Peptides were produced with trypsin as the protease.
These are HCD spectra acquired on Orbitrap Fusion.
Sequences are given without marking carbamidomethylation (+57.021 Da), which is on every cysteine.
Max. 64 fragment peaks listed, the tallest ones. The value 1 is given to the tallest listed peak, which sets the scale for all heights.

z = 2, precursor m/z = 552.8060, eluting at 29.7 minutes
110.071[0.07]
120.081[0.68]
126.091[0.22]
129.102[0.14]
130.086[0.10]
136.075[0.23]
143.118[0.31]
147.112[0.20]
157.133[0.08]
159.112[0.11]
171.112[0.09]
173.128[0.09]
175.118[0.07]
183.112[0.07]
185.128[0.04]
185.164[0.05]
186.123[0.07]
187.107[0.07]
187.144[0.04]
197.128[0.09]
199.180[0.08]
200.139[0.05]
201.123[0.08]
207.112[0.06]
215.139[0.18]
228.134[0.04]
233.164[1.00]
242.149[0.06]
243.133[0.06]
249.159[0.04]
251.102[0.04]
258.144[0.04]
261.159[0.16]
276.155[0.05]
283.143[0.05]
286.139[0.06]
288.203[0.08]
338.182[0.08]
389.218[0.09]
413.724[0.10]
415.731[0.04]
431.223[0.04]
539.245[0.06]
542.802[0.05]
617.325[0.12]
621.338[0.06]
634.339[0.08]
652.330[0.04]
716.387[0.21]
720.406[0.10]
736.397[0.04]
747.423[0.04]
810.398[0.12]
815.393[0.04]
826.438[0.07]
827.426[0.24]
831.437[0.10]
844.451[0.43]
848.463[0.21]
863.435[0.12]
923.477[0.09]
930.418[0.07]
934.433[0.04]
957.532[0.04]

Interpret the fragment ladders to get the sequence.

The precursor ion (m/z 552.8060, charge 2+) has a neutral mass of 1103.597 Da.

Starting from water plus a proton (19.018), the y series reads from the C-terminus:
y1 147.112: +128.094 = K
y2 276.155: +129.043 = E
y(n) 617.325: +341.170 = a stretch of undetermined residues
y(n) 844.451: +227.126 = a gap that could be A + R, or L/I + N, or Q + V
y(n) 957.532: +113.081 = L/I
Mass difference, last y ion to MH+: 147.07 = F

b series, read from the N-terminus, beginning at a proton (1.007):
b2 261.159: +260.152 = a gap that could be F + L/I
b3 389.218: +128.059 = Q

Given the precursor mass, the b ion at 389.218 and the y ion at 617.325 break bonds that are 99.07 apart: V

That gives FLQV<gap 341.170>EK; these steps do not settle the rest. Mass does not tell L from I, so L stands for either.

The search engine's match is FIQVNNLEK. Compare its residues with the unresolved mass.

- NNL: calculated 341.170, observed 341.170
Total: 1103.598 Da calculated, 1103.597 Da from the precursor.

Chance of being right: 0.99
Peak annotations:
mz,ion
233.164,a2
120.081,imm. F
844.451,y7
827.426,y7-NH3
147.112,y1
215.139,int(LE-CO)
261.159,b2
129.102,y1-H2O
617.325,y5
413.724,y7-H2O(2+)
130.086,y1-NH3
389.218,b3
826.438,y7-H2O
243.133,int(LE)
242.149,int(IQ)
276.155,y2
200.139,int(QV-CO)
258.144,y2-H2O
228.134,int(QV)
957.532,y8